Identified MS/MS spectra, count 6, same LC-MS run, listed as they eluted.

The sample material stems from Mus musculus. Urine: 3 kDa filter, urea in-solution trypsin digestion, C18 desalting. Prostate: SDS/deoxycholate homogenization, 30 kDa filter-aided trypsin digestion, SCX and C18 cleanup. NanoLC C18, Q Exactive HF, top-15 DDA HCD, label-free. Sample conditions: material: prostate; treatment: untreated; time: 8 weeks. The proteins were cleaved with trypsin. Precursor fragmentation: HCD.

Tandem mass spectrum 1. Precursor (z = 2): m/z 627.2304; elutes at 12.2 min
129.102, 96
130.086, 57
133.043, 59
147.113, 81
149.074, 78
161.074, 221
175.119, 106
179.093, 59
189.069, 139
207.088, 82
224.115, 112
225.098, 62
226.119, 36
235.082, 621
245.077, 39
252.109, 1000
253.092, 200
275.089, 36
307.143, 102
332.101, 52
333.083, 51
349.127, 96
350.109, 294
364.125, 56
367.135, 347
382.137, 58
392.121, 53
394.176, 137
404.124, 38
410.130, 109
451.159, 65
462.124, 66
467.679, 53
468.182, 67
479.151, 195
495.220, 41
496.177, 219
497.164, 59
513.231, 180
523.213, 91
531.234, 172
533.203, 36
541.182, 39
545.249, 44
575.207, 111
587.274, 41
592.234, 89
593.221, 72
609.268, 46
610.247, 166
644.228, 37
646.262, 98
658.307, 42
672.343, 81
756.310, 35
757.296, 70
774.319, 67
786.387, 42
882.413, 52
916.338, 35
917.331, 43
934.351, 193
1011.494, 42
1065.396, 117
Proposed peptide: GMMC(cam)QDHSC(cam)K - 0.99
Mass error: +0.4 ppm | Residues the ladder does not order: G1-M2
Assignments: 129.102 = y1-H2O, 130.086 = y1-NH3, 133.043 = immonium C(cam), 147.113 = y1, 161.074 = a2, 189.069 = b2, 307.143 = y2, 394.176 = y3, 404.124 = C(cam)QD internal, 467.679 = y7^2, 468.182 = QDHS internal, 531.234 = y4, 533.203 = y8^2, 541.182 = C(cam)QDH internal, 646.262 = y5, 756.310 = y6-H2O, 757.296 = y6-NH3, 774.319 = y6, 916.338 = y7-H2O, 917.331 = y7-NH3, 934.351 = y7, 1065.396 = y8

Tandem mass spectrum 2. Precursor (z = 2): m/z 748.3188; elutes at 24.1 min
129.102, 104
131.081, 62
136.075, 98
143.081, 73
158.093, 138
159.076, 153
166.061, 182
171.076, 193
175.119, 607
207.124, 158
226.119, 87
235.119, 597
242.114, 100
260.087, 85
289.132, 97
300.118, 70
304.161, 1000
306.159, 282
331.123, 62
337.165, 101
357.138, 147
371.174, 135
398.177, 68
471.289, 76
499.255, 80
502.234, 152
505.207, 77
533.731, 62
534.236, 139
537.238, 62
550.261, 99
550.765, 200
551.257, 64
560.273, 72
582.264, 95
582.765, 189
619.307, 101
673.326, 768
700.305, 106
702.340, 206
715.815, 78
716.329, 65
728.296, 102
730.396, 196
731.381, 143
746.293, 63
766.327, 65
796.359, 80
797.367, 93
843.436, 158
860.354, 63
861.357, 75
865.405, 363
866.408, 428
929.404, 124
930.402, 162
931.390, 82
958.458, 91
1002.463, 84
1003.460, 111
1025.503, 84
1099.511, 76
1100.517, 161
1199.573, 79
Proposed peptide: ASGDPHYM(ox)SLDER as its M+2 isotope - 0.99
Protein: Mucin-2 (Fcgbpl1, E9PVG8) | Protein's organism: Mus musculus | Residues the ladder does not order: A1-S2, G3-D4, S9-D11
Assignments: 131.081 = a2, 136.075 = immonium Y, 158.093 = y1-NH3, 159.076 = b2, 175.119 = y1, 260.087 = SGD internal, 304.161 = y2, 331.123 = b4, 357.138 = SGDP internal, 533.731 = y8^2, 534.236 = y8^2 M+1, 550.261 = y9-CH4SO^2, 550.765 = y9-CH4SO^2 M+1, 582.264 = y9^2, 582.765 = y9^2 M+1, 619.307 = y5, 700.305 = a7, 702.340 = y6-CH4SO, 728.296 = b7, 766.327 = y6, 865.405 = y7-CH4SO, 866.408 = y7-CH4SO M+1, 929.404 = y7, 930.402 = y7 M+1, 1002.463 = y8-CH4SO, 1003.460 = y8-CH4SO M+1, 1099.511 = y9-CH4SO, 1100.517 = y9-CH4SO M+1

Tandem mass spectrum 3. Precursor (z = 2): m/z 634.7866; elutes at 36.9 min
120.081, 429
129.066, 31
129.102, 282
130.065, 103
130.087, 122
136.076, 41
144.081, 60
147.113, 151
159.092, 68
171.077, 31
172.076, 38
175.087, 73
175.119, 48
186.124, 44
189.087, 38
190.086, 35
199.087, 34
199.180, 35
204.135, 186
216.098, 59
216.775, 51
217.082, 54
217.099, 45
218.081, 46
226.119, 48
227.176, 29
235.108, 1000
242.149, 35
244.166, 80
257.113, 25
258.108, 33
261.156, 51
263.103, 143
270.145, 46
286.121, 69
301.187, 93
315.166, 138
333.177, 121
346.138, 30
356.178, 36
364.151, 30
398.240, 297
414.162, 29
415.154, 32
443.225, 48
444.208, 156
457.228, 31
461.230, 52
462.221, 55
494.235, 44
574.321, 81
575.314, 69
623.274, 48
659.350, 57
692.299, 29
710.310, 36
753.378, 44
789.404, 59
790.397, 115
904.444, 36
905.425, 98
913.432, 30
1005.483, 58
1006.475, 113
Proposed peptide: DFTDSQ(deam)LQEGK - 0.85; or DFTDSQLQ(deam)EGK - 0.05
The doubt is over which residue is modified.
Mass error: +1.4 ppm | Protein: Transgelin (Tagln, P37804) | Protein's organism: Mus musculus | Residues the ladder does not order: D1-F2, S5-Q6
Assignments for the leading candidate: 120.081 = immonium F, 129.102 = y1-H2O, 130.087 = y1-NH3, 147.113 = y1, 186.124 = y2-H2O, 189.087 = TD-CO internal, 204.135 = y2, 217.082 = TD internal, 235.108 = a2, 242.149 = LQ internal, 258.108 = QE internal, 263.103 = b2, 315.166 = y3-H2O, 333.177 = y3, 346.138 = b3-H2O, 364.151 = b3, 443.225 = y4-H2O, 444.208 = y4-NH3, 461.230 = y4, 574.321 = y5, 790.397 = y7, 905.425 = y8, 1006.475 = y9

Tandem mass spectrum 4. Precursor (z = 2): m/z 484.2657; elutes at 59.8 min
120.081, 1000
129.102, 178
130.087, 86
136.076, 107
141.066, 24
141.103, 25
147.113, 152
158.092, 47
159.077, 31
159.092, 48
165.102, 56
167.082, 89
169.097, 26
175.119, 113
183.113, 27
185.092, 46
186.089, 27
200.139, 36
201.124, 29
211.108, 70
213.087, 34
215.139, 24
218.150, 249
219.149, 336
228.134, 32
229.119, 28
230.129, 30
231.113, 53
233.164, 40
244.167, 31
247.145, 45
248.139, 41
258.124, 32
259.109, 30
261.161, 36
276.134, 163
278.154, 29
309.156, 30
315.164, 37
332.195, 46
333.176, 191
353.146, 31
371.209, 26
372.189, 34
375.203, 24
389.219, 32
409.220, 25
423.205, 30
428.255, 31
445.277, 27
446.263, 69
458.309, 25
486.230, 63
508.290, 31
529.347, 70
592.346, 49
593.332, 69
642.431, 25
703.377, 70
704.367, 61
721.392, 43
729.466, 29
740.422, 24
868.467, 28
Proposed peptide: VFQFLN(deam)AK - 0.95
Mass error: -0.6 ppm | Protein: Large ribosomal subunit protein eL24 (Rpl24, Q8BP67) | Protein's organism: Mus musculus | Residues the ladder does not order: none
Assignments: 120.081 = immonium F, 129.102 = y1-H2O, 130.087 = y1-NH3, 147.113 = y1, 200.139 = y2-H2O, 201.124 = y2-NH3, 218.150 = y2, 219.149 = a2, 229.119 = LN(deam) internal, 233.164 = FL-CO internal, 247.145 = b2, 248.139 = FQ-CO internal, 261.161 = FL internal, 276.134 = FQ internal, 333.176 = y3, 375.203 = b3, 389.219 = QFL internal, 423.205 = FQF internal, 428.255 = y4-H2O, 446.263 = y4, 593.332 = y5, 704.367 = y6-NH3, 721.392 = y6, 868.467 = y7

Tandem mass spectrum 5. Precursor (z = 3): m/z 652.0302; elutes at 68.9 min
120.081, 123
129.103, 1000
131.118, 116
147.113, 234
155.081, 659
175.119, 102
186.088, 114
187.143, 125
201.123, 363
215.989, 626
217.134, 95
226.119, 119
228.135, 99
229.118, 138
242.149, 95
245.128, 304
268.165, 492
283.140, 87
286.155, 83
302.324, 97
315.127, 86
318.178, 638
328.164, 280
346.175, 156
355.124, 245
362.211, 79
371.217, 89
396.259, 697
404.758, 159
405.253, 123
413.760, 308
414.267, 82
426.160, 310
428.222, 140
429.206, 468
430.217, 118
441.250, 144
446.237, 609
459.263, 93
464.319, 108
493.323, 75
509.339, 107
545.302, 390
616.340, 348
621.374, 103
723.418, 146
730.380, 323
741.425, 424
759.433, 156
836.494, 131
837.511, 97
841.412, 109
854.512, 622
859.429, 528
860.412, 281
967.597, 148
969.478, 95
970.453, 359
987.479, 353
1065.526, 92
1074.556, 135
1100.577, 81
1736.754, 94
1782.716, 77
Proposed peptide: PGLKPFTILQENAVQGNK - 0.99
Mass error: +0.2 ppm | Protein: Mucin-2 (Fcgbpl1, E9PVG8) | Protein's organism: Mus musculus | Residues the ladder does not order: P1-G2, P5-T7, G16-N17
Assignments: 120.081 = immonium F, 129.103 = y1-H2O, 147.113 = y1, 155.081 = b2, 186.088 = NA internal, 217.134 = PF-CO internal, 228.135 = VQ internal, 242.149 = LQ internal, 245.128 = PF internal, 268.165 = b3, 315.127 = ENA internal, 318.178 = y3, 328.164 = PFT-H2O internal, 346.175 = PFT internal, 362.211 = b7-H2O^2, 371.217 = b7^2, 396.259 = b4, 428.222 = y4-H2O, 429.206 = y4-NH3, 430.217 = y8^2, 446.237 = y4, 459.263 = PFTI internal, 545.302 = y5, 616.340 = y6, 723.418 = b7-H2O, 730.380 = y7, 741.425 = b7, 836.494 = b8-H2O, 841.412 = y8-H2O, 854.512 = b8, 859.429 = y8, 967.597 = b9, 969.478 = y9-H2O, 970.453 = y9-NH3, 987.479 = y9, 1100.577 = y10

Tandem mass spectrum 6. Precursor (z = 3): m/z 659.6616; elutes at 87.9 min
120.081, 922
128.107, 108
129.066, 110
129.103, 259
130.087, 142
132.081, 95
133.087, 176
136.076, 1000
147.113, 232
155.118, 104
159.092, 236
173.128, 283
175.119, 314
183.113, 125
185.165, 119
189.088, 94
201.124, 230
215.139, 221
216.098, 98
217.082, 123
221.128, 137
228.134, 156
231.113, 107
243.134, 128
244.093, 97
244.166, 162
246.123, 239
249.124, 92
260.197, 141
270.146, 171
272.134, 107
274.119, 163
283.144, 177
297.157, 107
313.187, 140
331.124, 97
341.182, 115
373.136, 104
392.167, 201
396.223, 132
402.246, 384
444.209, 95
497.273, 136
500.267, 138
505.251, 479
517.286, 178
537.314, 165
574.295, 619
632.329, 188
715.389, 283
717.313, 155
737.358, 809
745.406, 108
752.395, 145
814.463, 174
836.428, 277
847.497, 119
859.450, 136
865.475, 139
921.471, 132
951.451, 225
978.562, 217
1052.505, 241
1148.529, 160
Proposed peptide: VTSVAGVYFTDVYGDINR as its M+1 isotope - 0.90
Protein: TRPM8 channel-associated factor 2 (Tcaf2, Q921K8) | Protein's organism: Mus musculus | Residues the ladder does not order: V1-T2, S3-F9, G14-D15, I16-N17
Assignments: 120.081 = immonium F, 129.066 = AG internal, 136.076 = immonium Y, 173.128 = a2, 175.119 = y1, 183.113 = b2-H2O, 189.088 = TS internal, 201.124 = b2, 217.082 = TD internal, 221.128 = FT-CO internal, 228.134 = IN internal, 231.113 = FT-H2O internal, 249.124 = FT internal, 270.146 = b3-H2O, 272.134 = y2-NH3, 402.246 = y3, 497.273 = b6-H2O, 574.295 = y5, 737.358 = y6, 836.428 = y7, 951.451 = y8, 1052.505 = y9